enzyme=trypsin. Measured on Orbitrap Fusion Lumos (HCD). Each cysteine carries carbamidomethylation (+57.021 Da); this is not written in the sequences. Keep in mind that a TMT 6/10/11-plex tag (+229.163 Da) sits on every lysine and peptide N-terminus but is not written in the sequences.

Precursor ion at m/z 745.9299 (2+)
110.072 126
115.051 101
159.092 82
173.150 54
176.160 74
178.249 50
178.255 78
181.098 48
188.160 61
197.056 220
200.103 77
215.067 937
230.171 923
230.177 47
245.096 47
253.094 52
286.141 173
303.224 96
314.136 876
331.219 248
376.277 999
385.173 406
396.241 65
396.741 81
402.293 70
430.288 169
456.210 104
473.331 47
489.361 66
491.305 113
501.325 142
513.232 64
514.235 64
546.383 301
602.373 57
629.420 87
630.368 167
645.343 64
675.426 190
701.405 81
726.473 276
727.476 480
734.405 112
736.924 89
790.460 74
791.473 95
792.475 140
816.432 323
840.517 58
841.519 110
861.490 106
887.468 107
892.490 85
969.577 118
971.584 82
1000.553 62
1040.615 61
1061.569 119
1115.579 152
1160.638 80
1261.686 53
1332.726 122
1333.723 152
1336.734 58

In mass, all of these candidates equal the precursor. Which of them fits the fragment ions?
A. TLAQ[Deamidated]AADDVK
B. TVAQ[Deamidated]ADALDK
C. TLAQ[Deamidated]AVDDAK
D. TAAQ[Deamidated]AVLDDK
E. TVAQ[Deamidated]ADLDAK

Selected: B, TVAQ[Deamidated]ADALDK.

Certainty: 0.99
Peak assignments: y1+ (376.277), y2+ (491.305), y4+ (675.426), y5+ (790.460), y6+ (861.490), y8+ (1061.569), y9+ (1160.638), b1+ (331.219), b2+ (430.288), b3+ (501.325), b4+ (630.368), b5+ (701.405), b6+ (816.432), b7+ (887.468), b8+ (1000.553), b9+ (1115.579), a1+ (303.224), a2+ (402.293), a3+ (473.331), a4+ (602.373), precursor-H2O++ (736.924), tag ion (230.171)